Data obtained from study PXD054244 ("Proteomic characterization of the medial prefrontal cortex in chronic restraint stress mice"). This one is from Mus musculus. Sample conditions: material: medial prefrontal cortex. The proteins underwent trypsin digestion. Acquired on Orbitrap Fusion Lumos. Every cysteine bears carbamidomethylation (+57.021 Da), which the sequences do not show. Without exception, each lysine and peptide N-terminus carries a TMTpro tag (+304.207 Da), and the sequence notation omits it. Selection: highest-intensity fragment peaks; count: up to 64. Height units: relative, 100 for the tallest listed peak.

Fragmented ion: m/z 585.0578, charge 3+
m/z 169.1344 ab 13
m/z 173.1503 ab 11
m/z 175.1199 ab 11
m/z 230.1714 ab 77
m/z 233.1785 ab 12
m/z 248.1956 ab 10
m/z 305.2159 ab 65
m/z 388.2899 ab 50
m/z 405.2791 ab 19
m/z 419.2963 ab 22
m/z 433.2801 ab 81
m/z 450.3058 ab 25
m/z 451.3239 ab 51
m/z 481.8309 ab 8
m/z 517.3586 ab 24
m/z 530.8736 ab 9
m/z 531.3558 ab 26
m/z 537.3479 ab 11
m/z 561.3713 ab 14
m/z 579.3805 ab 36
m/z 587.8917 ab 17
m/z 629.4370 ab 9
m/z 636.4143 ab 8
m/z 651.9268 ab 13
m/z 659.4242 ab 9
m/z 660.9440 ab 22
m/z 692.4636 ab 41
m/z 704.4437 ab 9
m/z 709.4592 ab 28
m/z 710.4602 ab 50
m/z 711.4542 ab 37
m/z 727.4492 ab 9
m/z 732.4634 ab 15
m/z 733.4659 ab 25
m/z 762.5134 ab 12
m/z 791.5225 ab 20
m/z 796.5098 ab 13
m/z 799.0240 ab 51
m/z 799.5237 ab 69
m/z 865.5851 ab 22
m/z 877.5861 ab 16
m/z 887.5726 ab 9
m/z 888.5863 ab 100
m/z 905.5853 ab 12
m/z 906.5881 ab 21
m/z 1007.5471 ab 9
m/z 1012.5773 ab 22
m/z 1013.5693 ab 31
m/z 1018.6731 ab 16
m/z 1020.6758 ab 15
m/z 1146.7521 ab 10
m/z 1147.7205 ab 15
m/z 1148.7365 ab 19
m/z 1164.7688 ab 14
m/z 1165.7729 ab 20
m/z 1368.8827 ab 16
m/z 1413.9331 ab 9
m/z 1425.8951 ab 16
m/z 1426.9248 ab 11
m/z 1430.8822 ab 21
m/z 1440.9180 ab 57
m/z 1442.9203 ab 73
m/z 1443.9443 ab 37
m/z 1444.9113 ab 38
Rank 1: QKPVLQK
How sure: 99%
Also possible: none close
Mods: only the fixed ones
Explained intensity: 32%
Backbone bonds with an ion: 6 of 6
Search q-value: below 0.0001
Protein: 2-oxoglutarate dehydrogenase complex component E1 (Ogdh, Q60597)
Fragment ions:
m/z 169.1344 ab 13 label unassigned
m/z 173.1503 ab 11 label unassigned
m/z 175.1199 ab 11 label unassigned
m/z 230.1714 ab 77 label unassigned
m/z 233.1785 ab 12 label unassigned
m/z 248.1956 ab 10 label unassigned
m/z 305.2159 ab 65 label tag ion
m/z 388.2899 ab 50 label unassigned
m/z 405.2791 ab 19 label a1+
m/z 419.2963 ab 22 label unassigned
m/z 433.2801 ab 81 label b1+
m/z 450.3058 ab 25 label unassigned
m/z 451.3239 ab 51 label y1+
m/z 481.8309 ab 8 label unassigned
m/z 517.3586 ab 24 label unassigned
m/z 530.8736 ab 9 label unassigned
m/z 531.3558 ab 26 label b4++
m/z 537.3479 ab 11 label unassigned
m/z 561.3713 ab 14 label y2-H2O+
m/z 579.3805 ab 36 label y2+
m/z 587.8917 ab 17 label b5++
m/z 629.4370 ab 9 label internal-KPV
m/z 636.4143 ab 8 label unassigned
m/z 651.9268 ab 13 label b6++
m/z 659.4242 ab 9 label unassigned
m/z 660.9440 ab 22 label y6++
m/z 692.4636 ab 41 label y3+
m/z 704.4437 ab 9 label unassigned
m/z 709.4592 ab 28 label unassigned
m/z 710.4602 ab 50 label unassigned
m/z 711.4542 ab 37 label unassigned
m/z 727.4492 ab 9 label unassigned
m/z 732.4634 ab 15 label unassigned
m/z 733.4659 ab 25 label unassigned
m/z 762.5134 ab 12 label unassigned
m/z 791.5225 ab 20 label y4+
m/z 796.5098 ab 13 label unassigned
m/z 799.0240 ab 51 label unassigned
m/z 799.5237 ab 69 label unassigned
m/z 865.5851 ab 22 label b2+
m/z 877.5861 ab 16 label unassigned
m/z 887.5726 ab 9 label unassigned
m/z 888.5863 ab 100 label y5+
m/z 905.5853 ab 12 label unassigned
m/z 906.5881 ab 21 label unassigned
m/z 1007.5471 ab 9 label unassigned
m/z 1012.5773 ab 22 label unassigned
m/z 1013.5693 ab 31 label unassigned
m/z 1018.6731 ab 16 label unassigned
m/z 1020.6758 ab 15 label unassigned
m/z 1146.7521 ab 10 label unassigned
m/z 1147.7205 ab 15 label unassigned
m/z 1148.7365 ab 19 label unassigned
m/z 1164.7688 ab 14 label unassigned
m/z 1165.7729 ab 20 label unassigned
m/z 1368.8827 ab 16 label unassigned
m/z 1413.9331 ab 9 label unassigned
m/z 1425.8951 ab 16 label unassigned
m/z 1426.9248 ab 11 label unassigned
m/z 1430.8822 ab 21 label unassigned
m/z 1440.9180 ab 57 label unassigned
m/z 1442.9203 ab 73 label unassigned
m/z 1443.9443 ab 37 label unassigned
m/z 1444.9113 ab 38 label unassigned